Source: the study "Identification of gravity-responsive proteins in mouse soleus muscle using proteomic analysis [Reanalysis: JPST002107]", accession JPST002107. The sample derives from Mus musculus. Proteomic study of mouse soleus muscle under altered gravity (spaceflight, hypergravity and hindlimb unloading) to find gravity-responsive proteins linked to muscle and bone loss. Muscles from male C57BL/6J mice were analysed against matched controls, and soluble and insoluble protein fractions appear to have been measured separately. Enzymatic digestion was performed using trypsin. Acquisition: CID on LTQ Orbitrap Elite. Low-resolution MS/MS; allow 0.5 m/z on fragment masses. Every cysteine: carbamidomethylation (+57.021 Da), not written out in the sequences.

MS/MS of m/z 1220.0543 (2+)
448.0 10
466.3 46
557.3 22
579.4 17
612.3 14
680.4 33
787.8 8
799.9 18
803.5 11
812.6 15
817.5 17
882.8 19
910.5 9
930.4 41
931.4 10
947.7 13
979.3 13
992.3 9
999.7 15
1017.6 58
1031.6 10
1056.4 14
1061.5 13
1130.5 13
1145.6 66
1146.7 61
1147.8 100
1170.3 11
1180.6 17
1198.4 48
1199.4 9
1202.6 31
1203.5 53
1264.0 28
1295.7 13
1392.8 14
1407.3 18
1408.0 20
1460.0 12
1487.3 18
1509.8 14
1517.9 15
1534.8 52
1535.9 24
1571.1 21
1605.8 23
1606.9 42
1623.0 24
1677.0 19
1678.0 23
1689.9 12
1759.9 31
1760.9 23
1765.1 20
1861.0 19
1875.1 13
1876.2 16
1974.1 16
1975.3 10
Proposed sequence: TCVADESAANCDKSLHTLFGDK (0.99)
PTMs: only the fixed ones; Chemical formula: C100H159N29O38S2; Precursor mass error: +4.0 ppm; Matched intensity: 46%; Bonds covered: 11 of 21; From protein: Albumin (Alb, P07724); Protein positions: 76-97
Ions assigned: 466.3 y(4); 579.4 y(5); 680.4 y(6); 817.5 y(7); 930.4 y(8); 1017.6 y(9); 1145.6 y(10); 1534.8 y(13); 1605.8 y(14); 1677.0 y(15); 882.8 y(16)++; 1509.8 b(14); 1759.9 b(16); 1861.0 b(17); 1974.1 b(18); 999.7 y(9)-H2O; 931.4 y(8) isotope; 1146.7 y(10) isotope; 1535.9 y(13) isotope; 1678.0 y(15) isotope; 1760.9 b(16) isotope; 1975.3 b(18) isotope